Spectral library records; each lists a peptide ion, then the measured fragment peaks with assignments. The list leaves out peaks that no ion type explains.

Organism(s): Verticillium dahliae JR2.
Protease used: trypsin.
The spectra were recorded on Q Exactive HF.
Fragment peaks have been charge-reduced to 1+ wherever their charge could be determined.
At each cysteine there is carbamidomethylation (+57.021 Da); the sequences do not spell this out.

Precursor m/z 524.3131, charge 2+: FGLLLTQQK
[84.082:6.5] "imm(K-NH3)"
[86.097:100.0] "imm(L/I)"
[101.071:6.9] "imm(Q)"
[120.081:96.8] "imm(F)"
[129.102:10.9] "y1-H2O"
[130.086:3.1] "y1-NH3"
[147.113:7.9] "y1"
[177.103:14.4] "a2"
[199.181:18.7] "LL-CO internal"
[205.098:45.0] "b2"
[227.175:11.2] "LL internal"
[230.113:8.3] "TQ internal"
[257.127:4.6] "QQ internal"
[257.161:11.2] "y2-H2O"
[258.145:15.0] "y2-NH3"
[275.171:14.9] "y2"
[284.198:8.6] "GLL internal"
[318.181:45.6] "b3"
[358.173:7.3] "TQQ internal"
[385.217:10.8] "y3-H2O"
[386.200:16.1] "y3-NH3"
[403.228:7.3] "y3"
[431.263:2.9] "b4"
[471.259:3.0] "LTQQ internal"
[504.278:53.0] "y4"
[599.351:6.0] "y5-H2O"
[600.340:3.0] "y5-NH3"
[617.363:64.9] "y5"
[730.447:47.9] "y6"
[843.526:5.4] "y7"
[900.550:18.2] "y8"
Assignment confidence: confident, 99%

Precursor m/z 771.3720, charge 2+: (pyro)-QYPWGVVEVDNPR
[136.076:3.0] "imm(Y)"
[159.092:3.5] "imm(W)"
[175.120:11.1] "y1"
[255.145:7.9] "y2-NH3"
[256.145:26.3] "PW-CO internal"
[272.170:14.6] "y2"
[284.140:25.6] "PW internal"
[341.162:37.1] "PWG internal"
[372.156:16.0] "b3"
[386.215:23.9] "y3"
[440.231:10.9] "PWGV internal"
[501.245:10.4] "y4"
[530.239:9.3] "a4"
[558.236:8.6] "b4"
[587.259:3.1] "a5"
[600.308:19.8] "y5"
[615.258:47.5] "b5"
[686.331:2.3] "a6"
[714.321:3.8] "b6"
[729.353:41.4] "y6"
[828.422:100.0] "y7"
[927.487:13.5] "y8"
[984.510:58.5] "y9"
[1170.581:14.6] "y10"
Assignment confidence: confident, 99%